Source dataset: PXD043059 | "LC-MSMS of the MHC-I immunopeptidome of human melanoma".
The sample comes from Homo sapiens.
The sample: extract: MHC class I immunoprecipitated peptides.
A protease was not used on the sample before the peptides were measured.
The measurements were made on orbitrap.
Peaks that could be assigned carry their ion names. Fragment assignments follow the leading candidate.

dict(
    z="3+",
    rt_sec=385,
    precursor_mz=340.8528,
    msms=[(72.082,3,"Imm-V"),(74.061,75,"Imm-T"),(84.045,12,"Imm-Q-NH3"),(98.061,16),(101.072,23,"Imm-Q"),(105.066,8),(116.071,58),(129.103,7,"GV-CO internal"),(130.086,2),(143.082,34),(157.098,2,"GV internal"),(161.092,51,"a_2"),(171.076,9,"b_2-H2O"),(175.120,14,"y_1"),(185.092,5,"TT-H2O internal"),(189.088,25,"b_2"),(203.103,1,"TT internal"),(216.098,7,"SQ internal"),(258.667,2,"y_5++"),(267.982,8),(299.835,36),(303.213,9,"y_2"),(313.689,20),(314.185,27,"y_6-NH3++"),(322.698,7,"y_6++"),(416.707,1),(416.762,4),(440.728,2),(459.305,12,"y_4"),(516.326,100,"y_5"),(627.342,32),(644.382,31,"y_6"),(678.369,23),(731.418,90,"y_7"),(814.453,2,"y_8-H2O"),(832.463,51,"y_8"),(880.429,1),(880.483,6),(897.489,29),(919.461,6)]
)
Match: STTSQGGVKR (high, 99%)
Mods: none | Elemental formula: C40H73N15O16 | Share of listed intensity explained: 67% | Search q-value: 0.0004 | Taxon: Homo sapiens | Stretches of unproven order: S1-T2, G7-V8